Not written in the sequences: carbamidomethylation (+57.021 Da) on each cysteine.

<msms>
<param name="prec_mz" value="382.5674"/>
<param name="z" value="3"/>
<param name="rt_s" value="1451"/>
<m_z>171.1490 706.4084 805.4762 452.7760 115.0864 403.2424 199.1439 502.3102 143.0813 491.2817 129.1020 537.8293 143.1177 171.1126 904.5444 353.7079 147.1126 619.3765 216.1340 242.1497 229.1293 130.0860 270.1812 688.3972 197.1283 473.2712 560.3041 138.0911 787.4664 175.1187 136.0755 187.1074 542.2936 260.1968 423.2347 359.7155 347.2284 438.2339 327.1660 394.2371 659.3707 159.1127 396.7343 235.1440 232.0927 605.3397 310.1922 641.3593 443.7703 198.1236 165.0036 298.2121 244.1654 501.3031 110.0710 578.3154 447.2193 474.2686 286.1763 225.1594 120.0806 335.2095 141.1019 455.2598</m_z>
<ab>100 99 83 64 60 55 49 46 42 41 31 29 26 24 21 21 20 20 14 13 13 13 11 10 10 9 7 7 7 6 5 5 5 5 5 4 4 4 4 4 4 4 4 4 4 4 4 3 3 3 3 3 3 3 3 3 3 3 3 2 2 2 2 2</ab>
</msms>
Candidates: {"AAVVVSKSGSLK": "99%"}
Chemical formula: C50H92N14O16; Calculated monoisotopic mass: 1144.6816 Da; Error: -1.0 ppm; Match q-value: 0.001; Neutral mass: 1144.680 Da; Order not shown by the fragments: S8-G9
Peak labels:
a2: 115.0864
y1-H2O: 129.1020
y1-NH3: 130.0860
b2: 143.0813
internal AV-CO: 143.1177
y1: 147.1126
internal VS-CO: 159.1127
internal AV: 171.1126
internal VV-CO: 171.1490
internal VS: 187.1074
internal SK-H2O: 198.1236
internal VV: 199.1439
internal SK: 216.1340
internal SGS: 232.0927
b3: 242.1497
y2: 260.1968
internal AVV: 270.1812
internal VVS: 286.1763
internal VVV: 298.2121
y6++: 310.1922
y10+++: 335.2095
y3: 347.2284
y7++: 353.7079
y8-H2O++: 394.2371
y8++: 403.2424
y9-H2O++: 443.7703
y9++: 452.7760
y5-H2O: 473.2712
y5: 491.2817
y10++: 502.3102
y11++: 537.8293
y6: 619.3765
y7-H2O: 688.3972
y7: 706.4084
y8-H2O: 787.4664
y8: 805.4762
y9: 904.5444

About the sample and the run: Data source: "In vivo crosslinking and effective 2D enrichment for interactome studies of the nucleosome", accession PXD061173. In terms of species, the sample is from Homo sapiens. The study improves an in vivo crosslinking mass spectrometry workflow using the azide-tagged crosslinker DSBSO, combining affinity enrichment on DBCO magnetic beads with size exclusion chromatography to map protein-protein interactions. Whole K562 cells or their nuclear extracts were crosslinked in replicates, and several SEC fractions per sample were analysed by LC-MS. Conditions of this sample: strain: K562; material: whole cells; treatment: in vivo crosslinking with DSBSO; dose: 2 mM DSBSO; extract: DBCO bead affinity enrichment of crosslinked peptides, size exclusion fractionation; fraction: SEC fraction 10. The peptides come from proteins digested with trypsin. Acquisition: HCD on Orbitrap Eclipse.